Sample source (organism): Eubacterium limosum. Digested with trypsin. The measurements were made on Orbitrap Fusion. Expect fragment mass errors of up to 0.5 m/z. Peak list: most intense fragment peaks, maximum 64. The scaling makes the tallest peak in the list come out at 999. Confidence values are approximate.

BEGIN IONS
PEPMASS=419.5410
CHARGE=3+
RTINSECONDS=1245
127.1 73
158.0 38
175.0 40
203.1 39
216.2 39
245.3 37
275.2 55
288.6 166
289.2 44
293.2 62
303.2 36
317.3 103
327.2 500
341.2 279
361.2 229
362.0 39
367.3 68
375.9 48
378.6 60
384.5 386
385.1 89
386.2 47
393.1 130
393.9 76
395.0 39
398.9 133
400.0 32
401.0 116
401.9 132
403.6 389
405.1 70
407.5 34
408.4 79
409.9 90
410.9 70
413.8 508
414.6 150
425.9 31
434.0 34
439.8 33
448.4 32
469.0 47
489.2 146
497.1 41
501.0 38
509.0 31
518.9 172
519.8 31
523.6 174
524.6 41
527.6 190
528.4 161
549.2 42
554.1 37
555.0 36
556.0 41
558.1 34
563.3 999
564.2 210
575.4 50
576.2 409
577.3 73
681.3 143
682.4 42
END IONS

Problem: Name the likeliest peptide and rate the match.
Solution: MAEHLVSQGER, probability 0.99

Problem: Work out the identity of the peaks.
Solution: {"361.2": "y3", "489.2": "y4", "576.2": "y5", "288.6": "y5 2+", "527.6": "y9 2+", "563.3": "y10 2+", "203.1": "b2", "681.3": "b6", "341.2": "b6 2+", "384.5": "b7 2+", "518.9": "y9-H2O 2+", "413.8": "parent-H2O 3+", "362.0": "y3 M+1", "577.3": "y5 M+1", "682.4": "b6 M+1"}